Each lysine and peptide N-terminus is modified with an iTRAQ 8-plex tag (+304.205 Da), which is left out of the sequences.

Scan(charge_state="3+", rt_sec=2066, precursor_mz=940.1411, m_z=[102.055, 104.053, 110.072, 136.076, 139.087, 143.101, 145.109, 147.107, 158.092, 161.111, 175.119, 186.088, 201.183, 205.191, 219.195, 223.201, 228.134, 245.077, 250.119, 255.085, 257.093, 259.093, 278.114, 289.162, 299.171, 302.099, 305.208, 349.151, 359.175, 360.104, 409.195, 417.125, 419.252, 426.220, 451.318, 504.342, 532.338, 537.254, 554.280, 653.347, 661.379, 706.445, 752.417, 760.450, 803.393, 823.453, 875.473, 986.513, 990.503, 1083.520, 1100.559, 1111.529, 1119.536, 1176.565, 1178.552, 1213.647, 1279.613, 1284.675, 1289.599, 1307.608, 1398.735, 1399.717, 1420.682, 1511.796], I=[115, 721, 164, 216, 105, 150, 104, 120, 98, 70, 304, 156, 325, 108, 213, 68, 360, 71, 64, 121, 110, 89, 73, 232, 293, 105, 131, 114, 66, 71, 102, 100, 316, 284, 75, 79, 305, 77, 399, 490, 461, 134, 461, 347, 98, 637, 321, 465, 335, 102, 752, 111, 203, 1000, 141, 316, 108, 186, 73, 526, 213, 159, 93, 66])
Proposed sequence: NLEVDDEGMLNALNYAVVQHNR
Confidence in the match: 0.99
PTMs: only the fixed ones
Elemental formula: C113[13C]7H192N35[15N]O40S
Calculated monoisotopic mass: 2817.4022 Da
Mass error: -0.3 ppm
Share of listed intensity explained: 83%
From protein: Zgc:163030 (A0A3Q1EB89)
Residues: 34-55
Neutral mass: 2817.401 Da
Order not shown by the fragments: none
Peak assignments: 102.055 (immonium E), 104.053 (immonium M), 110.072 (immonium H), 136.076 (immonium Y), 158.092 (y1-NH3), 175.119 (y1), 186.088 (internal-NA), 228.134 (internal-LN), 245.077 (internal-DE), 250.119 (internal-NY-CO), 278.114 (internal-NY), 289.162 (y2), 299.171 (internal-LNA), 302.099 (internal-DEG), 349.151 (internal-NYA), 359.175 (internal-MLN), 360.104 (internal-DDE), 409.195 (y3-NH3), 417.125 (internal-DDEG), 419.252 (b1), 426.220 (y3), 504.342 (a2), 532.338 (b2), 537.254 (y4-NH3), 554.280 (y4), 653.347 (y5), 661.379 (b3), 752.417 (y6), 760.450 (b4), 823.453 (y7), 875.473 (b5), 986.513 (y8), 990.503 (b6), 1083.520 (y9-NH3), 1100.559 (y9), 1119.536 (b7), 1176.565 (b8), 1213.647 (y10), 1279.613 (a9), 1284.675 (y11), 1289.599 (b9-H2O), 1307.608 (b9), 1398.735 (y12), 1420.682 (b10), 1511.796 (y13)

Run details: Sample source (organism): Acanthochromis polyacanthus. Recorded for this sample: material: whole brain; time: juvenile, 5 weeks old; extract: protein, tryptic peptides, SCX fractionated; mixed channels: control and elevated CO2 (short-term, long-term, inter-generational) for sensitive and tolerant parental phenotypes. The protein sample was treated with trypsin for digestion. Instrument used: Q Exactive HF.